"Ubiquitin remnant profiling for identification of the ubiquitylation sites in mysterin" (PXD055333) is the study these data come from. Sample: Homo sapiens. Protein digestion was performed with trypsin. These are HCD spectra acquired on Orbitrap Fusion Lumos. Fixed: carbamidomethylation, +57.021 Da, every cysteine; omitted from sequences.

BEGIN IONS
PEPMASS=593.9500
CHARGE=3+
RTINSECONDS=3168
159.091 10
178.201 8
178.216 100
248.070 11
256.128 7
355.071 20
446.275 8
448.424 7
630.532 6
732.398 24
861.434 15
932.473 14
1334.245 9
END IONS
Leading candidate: SCVSVEWAEGGATK[GG]GK (85%)
Modified residues: a diglycine remnant of ubiquitin on K14 | Molecular formula: C74H118N22O27S | Theoretical neutral mass: 1778.8257 Da | Share of listed intensity explained: 34% | Backbone bonds with an ion: 5 of 15 | From protein: Kinesin-like protein KIF2C (KIF2C, Q99661) | Taxon: Homo sapiens
Assigned peaks: 159.09 [imm W] | 248.07 [b2] | 446.28 [y3] | 732.40 [y7] | 861.43 [y8] | 932.47 [y9]